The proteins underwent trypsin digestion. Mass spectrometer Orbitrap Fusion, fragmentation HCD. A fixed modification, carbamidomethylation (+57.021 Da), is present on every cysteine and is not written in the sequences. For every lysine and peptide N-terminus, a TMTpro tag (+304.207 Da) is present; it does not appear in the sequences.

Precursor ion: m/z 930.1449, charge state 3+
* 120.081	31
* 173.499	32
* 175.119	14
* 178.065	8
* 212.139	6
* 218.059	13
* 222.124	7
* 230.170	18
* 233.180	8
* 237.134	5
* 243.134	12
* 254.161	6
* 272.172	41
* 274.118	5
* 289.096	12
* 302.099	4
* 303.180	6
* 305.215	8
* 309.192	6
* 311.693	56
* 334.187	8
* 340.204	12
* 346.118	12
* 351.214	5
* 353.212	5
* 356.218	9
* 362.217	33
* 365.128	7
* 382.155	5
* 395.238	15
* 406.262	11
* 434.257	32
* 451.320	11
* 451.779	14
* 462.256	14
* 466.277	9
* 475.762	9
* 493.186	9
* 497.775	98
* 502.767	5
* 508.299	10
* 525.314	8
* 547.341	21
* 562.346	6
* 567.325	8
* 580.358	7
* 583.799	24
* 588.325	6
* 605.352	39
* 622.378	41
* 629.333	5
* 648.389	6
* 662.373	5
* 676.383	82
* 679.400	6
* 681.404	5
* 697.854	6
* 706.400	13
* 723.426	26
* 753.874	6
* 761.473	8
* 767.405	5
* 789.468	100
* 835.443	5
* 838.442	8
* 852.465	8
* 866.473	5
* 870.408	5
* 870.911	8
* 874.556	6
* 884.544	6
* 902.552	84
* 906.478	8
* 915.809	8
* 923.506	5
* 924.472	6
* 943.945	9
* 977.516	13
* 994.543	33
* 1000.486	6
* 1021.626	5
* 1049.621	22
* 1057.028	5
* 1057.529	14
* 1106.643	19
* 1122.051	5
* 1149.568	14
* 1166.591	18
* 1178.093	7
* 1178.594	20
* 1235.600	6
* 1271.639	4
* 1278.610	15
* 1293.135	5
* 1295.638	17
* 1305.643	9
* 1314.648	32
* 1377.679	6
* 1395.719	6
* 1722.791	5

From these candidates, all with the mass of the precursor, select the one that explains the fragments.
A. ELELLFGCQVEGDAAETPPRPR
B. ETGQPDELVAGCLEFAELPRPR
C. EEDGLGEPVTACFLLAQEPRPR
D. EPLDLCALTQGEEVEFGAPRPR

Best fit: A

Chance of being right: 99%
Peak assignments:
- b4, 789.468
- y9^2, 497.775
- b5, 902.552
- b3, 676.383
- y5^2, 311.693
- y5, 622.378
- y2, 272.172
- y5-NH3, 605.352
- y6^2, 362.217
- y9, 994.543
- b1, 434.257
- Imm-F, 120.081
- y6, 723.426
- y11^2, 583.799
- b6, 1049.621
- b2, 547.341
- b7, 1106.643
- y11, 1166.591
- y12, 1295.638
- y12-NH3, 1278.610
- y11-NH3, 1149.568
- y1, 175.119
- y8^2, 462.256
- y6-NH3, 706.400
- y9-NH3, 977.516
- internal GC, 218.059
- internal LE, 243.134
- internal CQ, 289.096
- internal GCQ, 346.118
- a1, 406.262
- y4-NH3, 508.299
- y17^2, 943.945
- internal FGCQ, 493.186
- internal LEL, 356.218
- y8-NH3, 906.478
- whole tag, 305.215
- a4, 761.473
- y16^2 isotope, 870.911
- y7, 852.465
- y21^2, 1178.093
- internal FGC, 365.128
- a3, 648.389
- y5-NH3^2, 303.180
- y2-H2O, 254.161
- y18^2, 1000.486
- y13^2, 697.854
- a5, 874.556
- b5-H2O, 884.544
- parent-NH3^3, 924.472
- y8, 923.506
- a6, 1021.626
- y7-NH3, 835.443
- y16^2, 870.408
- internal PPR, 351.214
- y19^2, 1057.028
- y6-H2O^2, 353.212
- y16-NH3, 1722.791
- internal EGD, 302.099